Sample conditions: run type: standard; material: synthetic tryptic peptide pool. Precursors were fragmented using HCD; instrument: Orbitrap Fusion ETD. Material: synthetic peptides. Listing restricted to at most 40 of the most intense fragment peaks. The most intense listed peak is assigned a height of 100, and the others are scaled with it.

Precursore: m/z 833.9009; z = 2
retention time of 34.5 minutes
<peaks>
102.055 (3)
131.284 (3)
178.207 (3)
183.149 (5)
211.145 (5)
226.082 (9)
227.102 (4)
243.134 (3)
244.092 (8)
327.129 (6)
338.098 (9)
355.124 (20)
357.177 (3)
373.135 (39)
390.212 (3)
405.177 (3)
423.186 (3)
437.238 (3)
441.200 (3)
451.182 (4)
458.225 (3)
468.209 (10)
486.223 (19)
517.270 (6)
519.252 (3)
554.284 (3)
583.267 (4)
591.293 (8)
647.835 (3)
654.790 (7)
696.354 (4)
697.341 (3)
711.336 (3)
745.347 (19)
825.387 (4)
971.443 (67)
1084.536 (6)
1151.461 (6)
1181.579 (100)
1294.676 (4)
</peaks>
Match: ENELPLPEPEEQSR - firm
PTMs: none
Formula: C70H111N19O28
Calculated monoisotopic mass: 1665.7846 Da
Precursor error: +1.6 ppm
Intensity explained: 86%
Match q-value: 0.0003
Annotated peaks:
102.055,a1
183.149,int. LP-CO
211.145,int. LP
226.082,b2-H2O
227.102,int. PE
243.134,int. EL
244.092,b2
355.124,b3-H2O
357.177,int. NEL
373.135,b3
390.212,y3
437.238,int. PLPE
458.225,a4
468.209,b4-H2O
486.223,b4
519.252,y4
583.267,b5
591.293,y10^2
647.835,y11^2
696.354,b6
745.347,y6
825.387,prec-NH3^2
971.443,y8
1084.536,y9
1181.579,y10
1294.676,y11